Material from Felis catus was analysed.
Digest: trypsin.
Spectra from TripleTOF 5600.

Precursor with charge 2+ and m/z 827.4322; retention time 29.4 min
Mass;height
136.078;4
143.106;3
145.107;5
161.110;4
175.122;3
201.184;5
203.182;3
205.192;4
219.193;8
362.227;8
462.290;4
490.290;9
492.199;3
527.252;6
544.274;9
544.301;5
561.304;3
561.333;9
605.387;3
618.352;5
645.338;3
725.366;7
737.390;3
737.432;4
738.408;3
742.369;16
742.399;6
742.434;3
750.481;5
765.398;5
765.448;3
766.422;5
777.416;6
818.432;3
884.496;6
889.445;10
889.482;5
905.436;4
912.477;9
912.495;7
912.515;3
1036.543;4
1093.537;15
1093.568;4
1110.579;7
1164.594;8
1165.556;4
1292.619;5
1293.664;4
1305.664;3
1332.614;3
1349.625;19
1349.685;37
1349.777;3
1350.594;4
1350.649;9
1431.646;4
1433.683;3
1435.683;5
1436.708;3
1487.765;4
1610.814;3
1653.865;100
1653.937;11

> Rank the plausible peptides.
(itraq8)-GQAGFFPTPGGASR
Estimated probability: 99%
Lower-ranked matches: nothing close

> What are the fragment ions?
1653.87  parent
742.37  y8
1093.54  y11
889.45  y9
490.29  b2
561.33  b3
544.27  y6
362.23  b1
1164.59  y12
912.50  b6
725.37  y8-NH3
1110.58  b8
527.25  y6-NH3
544.30  b3-NH3
618.35  b4
1292.62  y13
1093.57  b8-NH3
462.29  a2
818.43  parent-H2O²⁺
175.12  y1
645.34  y7